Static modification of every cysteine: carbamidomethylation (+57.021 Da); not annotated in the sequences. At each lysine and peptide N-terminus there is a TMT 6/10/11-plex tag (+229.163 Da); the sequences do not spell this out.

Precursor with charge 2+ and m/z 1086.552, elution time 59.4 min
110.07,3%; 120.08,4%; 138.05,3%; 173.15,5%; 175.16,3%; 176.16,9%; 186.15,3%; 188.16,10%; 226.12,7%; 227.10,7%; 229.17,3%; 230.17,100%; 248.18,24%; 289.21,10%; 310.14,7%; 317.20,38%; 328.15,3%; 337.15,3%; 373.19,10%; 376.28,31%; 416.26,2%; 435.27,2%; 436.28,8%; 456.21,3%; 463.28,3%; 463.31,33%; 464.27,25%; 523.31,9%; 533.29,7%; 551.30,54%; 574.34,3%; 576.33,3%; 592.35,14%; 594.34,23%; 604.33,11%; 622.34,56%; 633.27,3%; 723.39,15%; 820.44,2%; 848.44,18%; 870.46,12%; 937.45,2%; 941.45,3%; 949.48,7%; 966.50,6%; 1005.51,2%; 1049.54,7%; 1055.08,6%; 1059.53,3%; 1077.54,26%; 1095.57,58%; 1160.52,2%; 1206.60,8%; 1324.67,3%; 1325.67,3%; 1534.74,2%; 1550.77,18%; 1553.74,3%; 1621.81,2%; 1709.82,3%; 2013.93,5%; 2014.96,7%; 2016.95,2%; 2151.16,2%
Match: SFSAPETQPQFMESK
Confidence: 0.99
Not ruled out: none in contention
Modifications: only the fixed ones; Species: Oreochromis niloticus; Precursor neutral mass: 2171.089 Da
Fragment matches: y1+ at 376.28 | y2+ at 463.31 | y3+ at 592.35 | y4+ at 723.39 | y5+ at 870.46 | y7+ at 1095.57 | y9+ at 1324.67 | y11+ at 1550.77 | y12+ at 1621.81 | b1+ at 317.20 | b2+ at 464.27 | b3+ at 551.30 | b4+ at 622.34 | b6+ at 848.44 | b7+ at 949.48 | b8+ at 1077.54 | y3-H2O+ at 574.34 | y8-NH3+ at 1206.60 | b3-H2O+ at 533.29 | b4-H2O+ at 604.33 | b8-H2O+ at 1059.53 | a1+ at 289.21 | a2+ at 436.28 | a3+ at 523.31 | a4+ at 594.34 | a6+ at 820.44 | a8+ at 1049.54 | int. QP at 226.12 | int. PE at 227.10 | int. PET-H2O at 310.14 | int. PET at 328.15 | int. PQF at 373.19 | int. PETQ at 456.21 | int. PQFME at 633.27 | imm F at 120.08 | cleaved tag at 230.17 | y9+ iso1 at 1325.67

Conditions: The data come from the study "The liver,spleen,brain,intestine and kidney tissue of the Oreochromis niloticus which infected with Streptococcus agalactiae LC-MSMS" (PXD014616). Species sampled: Oreochromis niloticus niloticus. Recorded for this sample: fraction: 10. Peptides were produced with trypsin as the protease. Instrument used: Q Exactive. Fragmentation used: HCD.